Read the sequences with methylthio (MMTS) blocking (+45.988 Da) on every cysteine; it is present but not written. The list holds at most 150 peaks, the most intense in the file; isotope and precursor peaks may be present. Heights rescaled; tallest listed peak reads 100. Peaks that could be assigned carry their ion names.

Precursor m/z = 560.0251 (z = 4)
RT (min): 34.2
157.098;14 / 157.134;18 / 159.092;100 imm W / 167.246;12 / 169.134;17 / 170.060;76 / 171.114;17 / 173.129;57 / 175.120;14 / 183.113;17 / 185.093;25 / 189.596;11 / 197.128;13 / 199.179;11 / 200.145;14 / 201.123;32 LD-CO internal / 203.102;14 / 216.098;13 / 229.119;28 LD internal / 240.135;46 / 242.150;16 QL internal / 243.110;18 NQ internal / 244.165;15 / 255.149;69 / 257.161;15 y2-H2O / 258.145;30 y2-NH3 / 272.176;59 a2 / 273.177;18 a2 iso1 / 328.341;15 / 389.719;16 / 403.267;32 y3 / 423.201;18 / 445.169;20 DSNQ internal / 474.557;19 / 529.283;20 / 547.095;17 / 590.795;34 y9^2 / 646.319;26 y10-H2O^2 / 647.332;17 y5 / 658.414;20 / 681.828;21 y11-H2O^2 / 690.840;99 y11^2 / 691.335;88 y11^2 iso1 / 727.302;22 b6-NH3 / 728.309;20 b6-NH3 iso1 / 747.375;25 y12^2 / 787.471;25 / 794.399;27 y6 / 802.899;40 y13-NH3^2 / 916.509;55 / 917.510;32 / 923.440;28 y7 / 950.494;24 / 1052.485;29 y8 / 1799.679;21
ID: WLDSNQLAEKEEFEDKQK (prob. 0.90)
Modified residues: none
Formula: C98H149N25O35
Error: +2.9 ppm
Explained intensity: 53%
Cleavages seen: 8 of 17
Residues whose order the peaks leave open: W1-Q6, A8-E9, E14-D15, K16-K18

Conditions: This one is from Diaphorina citri. Whole psyllids cryoground, TCA/acetone precipitation, urea/TEAB resuspension, DTT reduction, MMTS alkylation, trypsin digestion, MCX SPE cleanup; LC-MS/MS on a Q Exactive. Enzyme used for proteolysis: trypsin. Run on Q Exactive.